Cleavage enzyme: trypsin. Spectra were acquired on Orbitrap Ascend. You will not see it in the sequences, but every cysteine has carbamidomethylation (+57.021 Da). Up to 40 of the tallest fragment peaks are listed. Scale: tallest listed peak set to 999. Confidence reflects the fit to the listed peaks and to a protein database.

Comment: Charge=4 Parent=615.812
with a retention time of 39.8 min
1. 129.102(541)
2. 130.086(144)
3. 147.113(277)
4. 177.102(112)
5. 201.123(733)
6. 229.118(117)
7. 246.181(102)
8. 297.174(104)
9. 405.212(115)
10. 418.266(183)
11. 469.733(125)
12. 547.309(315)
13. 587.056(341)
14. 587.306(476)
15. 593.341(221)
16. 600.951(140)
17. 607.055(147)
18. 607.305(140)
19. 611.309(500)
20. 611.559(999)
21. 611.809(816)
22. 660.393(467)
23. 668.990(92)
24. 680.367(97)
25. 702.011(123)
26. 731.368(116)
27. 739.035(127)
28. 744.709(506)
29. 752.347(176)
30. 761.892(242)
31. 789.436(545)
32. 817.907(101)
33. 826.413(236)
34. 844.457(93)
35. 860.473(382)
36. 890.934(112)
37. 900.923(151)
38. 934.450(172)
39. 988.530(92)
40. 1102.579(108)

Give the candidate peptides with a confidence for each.
DLKVHSEEYEKNQAEIEATVK
Reliability: 99%

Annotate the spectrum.
129.102 y1-H2O, 130.086 y1-NH3, 147.113 y1, 201.123 a2, 229.118 b2, 246.181 y2, 297.174 b5++, 405.212 b7++, 418.266 y4, 469.733 b8++, 547.309 y5, 587.056 y20++++, 587.306 y20++++ iso1, 593.341 b5, 600.951 b15+++, 611.309 precursor-H2O++++, 611.559 precursor-NH3++++, 611.809 precursor-NH3++++ iso1, 660.393 y6, 668.990 y17+++, 680.367 b6, 702.011 y18+++, 744.709 y19+++, 761.892 y13++, 789.436 y7, 817.907 y14-NH3++, 826.413 y14++, 860.473 y8, 890.934 y15++, 900.923 b15++, 934.450 y16++, 988.530 y9, 1102.579 y10